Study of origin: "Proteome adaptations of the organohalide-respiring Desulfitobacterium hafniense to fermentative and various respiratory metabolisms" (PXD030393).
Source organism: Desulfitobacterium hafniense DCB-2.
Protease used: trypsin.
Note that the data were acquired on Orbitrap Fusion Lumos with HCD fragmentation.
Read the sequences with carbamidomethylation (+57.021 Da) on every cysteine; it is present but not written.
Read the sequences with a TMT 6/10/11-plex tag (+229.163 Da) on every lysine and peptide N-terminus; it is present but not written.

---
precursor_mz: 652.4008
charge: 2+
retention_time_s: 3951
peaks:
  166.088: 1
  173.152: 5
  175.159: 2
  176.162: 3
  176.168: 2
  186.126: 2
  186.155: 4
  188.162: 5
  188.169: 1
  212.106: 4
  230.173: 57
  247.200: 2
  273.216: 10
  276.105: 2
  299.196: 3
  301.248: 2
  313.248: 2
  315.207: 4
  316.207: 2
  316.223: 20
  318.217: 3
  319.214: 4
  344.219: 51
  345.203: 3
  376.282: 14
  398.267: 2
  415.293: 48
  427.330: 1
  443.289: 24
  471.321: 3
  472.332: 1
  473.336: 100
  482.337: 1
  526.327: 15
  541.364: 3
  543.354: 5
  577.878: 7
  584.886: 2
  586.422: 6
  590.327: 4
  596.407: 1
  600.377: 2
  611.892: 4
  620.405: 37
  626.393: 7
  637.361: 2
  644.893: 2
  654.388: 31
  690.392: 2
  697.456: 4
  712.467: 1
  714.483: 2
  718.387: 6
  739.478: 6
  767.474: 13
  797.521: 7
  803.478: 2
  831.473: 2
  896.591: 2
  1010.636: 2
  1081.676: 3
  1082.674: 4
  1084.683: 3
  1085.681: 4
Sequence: NVM(+15.99)QIPK (prob. 99%)
Elemental formula: C52[13C]8H104N12[15N]2O15S
Matched intensity: 77%
Cleavages seen: 6 of 6
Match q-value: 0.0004
Organism: Desulfitobacterium hafniense
Precursor neutral mass: 1302.787 Da
Stretches of unproven order: none
Assigned peaks: 376.282 (y1+) | 473.336 (y2+) | 586.422 (y3+) | 714.483 (y4+) | 344.219 (b1+) | 443.289 (b2+) | 590.327 (b3+) | 718.387 (b4+) | 831.473 (b5+) | 697.456 (y4-NH3+) | 797.521 (y5-CH4SO+) | 896.591 (y6-CH4SO+) | 526.327 (b3-CH4SO+) | 654.388 (b4-CH4SO+) | 767.474 (b5-CH4SO+) | 316.223 (a1+) | 415.293 (a2+) | 690.392 (a4+) | 803.478 (a5+) | 620.405 (p-CH4SO++) | 276.105 (internal-M(+15.99)Q) | 230.173 (cleaved tag)